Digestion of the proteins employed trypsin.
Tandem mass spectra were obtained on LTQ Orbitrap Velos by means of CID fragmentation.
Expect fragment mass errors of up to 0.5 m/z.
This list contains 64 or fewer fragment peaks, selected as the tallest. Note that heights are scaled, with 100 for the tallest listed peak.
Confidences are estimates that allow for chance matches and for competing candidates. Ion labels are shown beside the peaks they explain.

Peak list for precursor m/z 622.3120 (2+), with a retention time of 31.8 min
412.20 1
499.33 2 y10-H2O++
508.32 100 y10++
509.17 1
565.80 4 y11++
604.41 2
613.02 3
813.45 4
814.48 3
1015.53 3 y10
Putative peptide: IDPN[Deamidated]GSAEALQK
Probability: 45%
Alternative assignments: none of these (prob. 55%)
Measured neutral mass: 1242.609 Da